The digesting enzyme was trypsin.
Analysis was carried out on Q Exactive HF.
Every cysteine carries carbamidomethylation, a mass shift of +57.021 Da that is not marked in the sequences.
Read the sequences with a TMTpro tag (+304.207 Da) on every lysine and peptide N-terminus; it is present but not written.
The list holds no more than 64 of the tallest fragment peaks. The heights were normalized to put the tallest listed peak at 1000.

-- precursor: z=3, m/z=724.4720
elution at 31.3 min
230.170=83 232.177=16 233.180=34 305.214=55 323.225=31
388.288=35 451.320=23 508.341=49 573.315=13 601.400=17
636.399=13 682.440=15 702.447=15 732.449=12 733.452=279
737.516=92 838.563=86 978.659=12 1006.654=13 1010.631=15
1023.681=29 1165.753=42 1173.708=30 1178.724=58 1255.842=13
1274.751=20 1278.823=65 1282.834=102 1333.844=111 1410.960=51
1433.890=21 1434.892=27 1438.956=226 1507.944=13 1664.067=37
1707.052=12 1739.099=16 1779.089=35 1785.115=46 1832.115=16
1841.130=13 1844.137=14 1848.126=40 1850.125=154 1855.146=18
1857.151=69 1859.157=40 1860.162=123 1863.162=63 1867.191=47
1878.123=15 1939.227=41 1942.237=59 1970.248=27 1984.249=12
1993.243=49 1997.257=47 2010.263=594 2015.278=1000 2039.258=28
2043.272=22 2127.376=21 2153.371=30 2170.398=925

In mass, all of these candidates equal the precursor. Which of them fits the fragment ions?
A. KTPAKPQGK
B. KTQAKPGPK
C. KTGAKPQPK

Candidate A. Count of matched b and y ions: 12 for A, 6 for B and 5 for C.

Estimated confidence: 0.99
Identified fragments:
  451.320 y1
  508.341 y2
  636.399 y3
  733.452 y4
  1165.753 y5
  1333.844 y7
  1434.892 y8
  737.516 b1
  838.563 b2
  1006.654 b4
  1438.956 b5
  1664.067 b7
  978.659 a4
  1410.960 a5
  305.214 tag ion